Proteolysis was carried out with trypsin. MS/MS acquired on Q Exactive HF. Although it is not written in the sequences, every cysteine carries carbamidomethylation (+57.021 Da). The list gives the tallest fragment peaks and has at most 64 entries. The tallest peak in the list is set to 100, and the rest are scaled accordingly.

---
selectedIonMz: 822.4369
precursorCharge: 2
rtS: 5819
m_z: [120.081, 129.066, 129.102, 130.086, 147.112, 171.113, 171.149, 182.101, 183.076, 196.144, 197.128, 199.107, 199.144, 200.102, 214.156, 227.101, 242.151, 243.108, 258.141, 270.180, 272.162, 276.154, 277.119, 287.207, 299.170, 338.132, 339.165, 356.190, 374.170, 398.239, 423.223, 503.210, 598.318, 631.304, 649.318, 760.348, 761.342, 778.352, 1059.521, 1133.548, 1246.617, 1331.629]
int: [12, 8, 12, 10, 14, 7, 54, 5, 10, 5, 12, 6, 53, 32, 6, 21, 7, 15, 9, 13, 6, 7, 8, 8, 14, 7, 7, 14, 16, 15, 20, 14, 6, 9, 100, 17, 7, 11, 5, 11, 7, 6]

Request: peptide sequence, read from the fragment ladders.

Precursor m/z 822.4369, charge 2+, neutral mass 1642.859 Da.

y series, read from the C-terminus, beginning at water plus a proton (19.018):
y1 147.112: +128.094 = K
y2 276.154: +129.042 = E
y3 423.223: +147.069 = F
y5 649.318: +226.095 = possibly E + P (order not shown)
y6 778.352: +129.034 = E
y ion 1133.548: +355.196 = unidentified residues
y ion 1246.617: +113.069 = L/I
Spacing between the final y ion and MH+: 397.25 = unidentified residues

The b-ion series, read from the N-terminus, with a start of 1.007 (one proton):
b2 199.144: +198.137 = maybe V + V
b3 270.180: +71.036 = A
b4 398.239: +128.059 = Q

From these steps alone: (198.137 Da)AQL(355.196 Da)E(226.095 Da)FEK. L is written for L/I.

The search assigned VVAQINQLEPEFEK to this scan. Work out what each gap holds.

VV weighs 198.137, for the gap of 198.137.
NQL weighs 355.186, for the gap of 355.196.
PE weighs 226.095, for the gap of 226.095.
The whole peptide comes to 1642.857 Da, against 1642.859 measured.

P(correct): 0.99
Fragment assignments:
- F immonium, 120.08
- y1-H2O, 129.10
- y1-NH3, 130.09
- y1, 147.11
- internal-VA, 171.11
- a2, 171.15
- internal-EP-CO, 199.11
- b2, 199.14
- internal-AQ, 200.10
- internal-QI-CO, 214.16
- internal-EP, 227.10
- internal-QI, 242.15
- internal-NQ, 243.11
- y2-H2O, 258.14
- b3, 270.18
- y2, 276.15
- internal-EF, 277.12
- internal-VAQ, 299.17
- internal-QIN, 356.19
- internal-PEF, 374.17
- b4, 398.24
- y3, 423.22
- internal-EPEF, 503.21
- y5-H2O, 631.30
- y5, 649.32
- y6-H2O, 760.35
- y6, 778.35
- y9, 1133.55
- y10, 1246.62